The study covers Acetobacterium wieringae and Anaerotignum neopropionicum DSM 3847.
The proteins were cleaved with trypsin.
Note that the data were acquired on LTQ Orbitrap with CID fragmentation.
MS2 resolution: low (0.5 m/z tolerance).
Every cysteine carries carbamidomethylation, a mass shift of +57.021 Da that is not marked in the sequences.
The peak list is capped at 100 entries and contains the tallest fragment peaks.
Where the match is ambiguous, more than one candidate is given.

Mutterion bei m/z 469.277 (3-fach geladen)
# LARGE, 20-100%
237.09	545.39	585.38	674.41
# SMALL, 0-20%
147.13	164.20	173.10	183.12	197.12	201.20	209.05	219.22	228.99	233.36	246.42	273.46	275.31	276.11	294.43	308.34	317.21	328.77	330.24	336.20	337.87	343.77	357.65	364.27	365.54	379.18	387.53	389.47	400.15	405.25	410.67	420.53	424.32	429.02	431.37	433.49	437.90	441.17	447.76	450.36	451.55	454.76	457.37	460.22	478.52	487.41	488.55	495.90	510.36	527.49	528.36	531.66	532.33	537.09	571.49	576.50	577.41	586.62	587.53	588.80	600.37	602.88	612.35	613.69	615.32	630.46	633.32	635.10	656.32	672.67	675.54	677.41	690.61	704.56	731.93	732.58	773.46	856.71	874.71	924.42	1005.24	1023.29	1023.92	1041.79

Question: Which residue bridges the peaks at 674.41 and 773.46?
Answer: It works out to 99.05, which fits valine (V) (residue mass 99.07).

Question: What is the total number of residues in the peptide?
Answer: Residue count: 13.

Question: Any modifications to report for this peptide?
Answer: No, nothing to report.

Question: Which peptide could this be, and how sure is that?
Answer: HVPVVTVEGNKVK
Chance of being right: 99%

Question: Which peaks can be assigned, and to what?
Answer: 147.13 [y1], 209.05 [a2], 237.09 [b2], 308.34 [b6-H2O++], 405.25 [a4], 431.37 [b8++], 437.90 [y8++], 487.41 [y9++], 532.33 [b5], 545.39 [y5], 576.50 [y11-H2O++], 585.38 [y11++], 615.32 [b6-H2O], 630.46 [b12++], 633.32 [b6], 635.10 [y12++], 674.41 [y6], 675.54 [y6 M+1], 732.58 [b7], 773.46 [y7]

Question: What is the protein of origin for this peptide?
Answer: Desulfoferrodoxin (dfx_1, A0A136WI22, Anaerotignum neopropionicum), residues 47 to 59.

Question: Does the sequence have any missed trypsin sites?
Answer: It contains 1, located after K11.